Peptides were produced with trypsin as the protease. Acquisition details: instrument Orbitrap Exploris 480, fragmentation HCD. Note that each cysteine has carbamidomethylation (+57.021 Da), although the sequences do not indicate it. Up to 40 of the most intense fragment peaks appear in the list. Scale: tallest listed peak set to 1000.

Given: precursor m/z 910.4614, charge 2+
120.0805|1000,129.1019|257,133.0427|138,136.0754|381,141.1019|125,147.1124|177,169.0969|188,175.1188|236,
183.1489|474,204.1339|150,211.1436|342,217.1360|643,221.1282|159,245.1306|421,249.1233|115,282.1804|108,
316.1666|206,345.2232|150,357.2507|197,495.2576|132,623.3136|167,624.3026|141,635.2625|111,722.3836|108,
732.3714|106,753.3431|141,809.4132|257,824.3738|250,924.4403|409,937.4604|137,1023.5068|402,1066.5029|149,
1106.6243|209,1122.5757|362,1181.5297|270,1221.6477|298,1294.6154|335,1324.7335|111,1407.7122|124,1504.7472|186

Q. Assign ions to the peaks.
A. a2 at 217.1360; b2 at 245.1306; immonium Y at 136.0754; y11 at 1294.6154; y10 at 1181.5297; y1-H2O at 129.1019; y7 at 824.3738; b3 at 316.1666; y13 at 1504.7472; y1 at 147.1124; y2 at 204.1339; y9 at 1066.5029; y6 at 753.3431; y5 at 624.3026; y8 at 937.4604; y4 at 495.2576; y12 at 1407.7122; int. IAP at 282.1804

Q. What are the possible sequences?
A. MIAPILDEIAEEYQGK (99%)

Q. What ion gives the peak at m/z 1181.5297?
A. The signal at m/z 1181.5297 corresponds to y10, namely the last 10 residues (DEIAEEYQGK), charge 1+.

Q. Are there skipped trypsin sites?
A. It has none.

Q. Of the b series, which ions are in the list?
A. b2 and b3.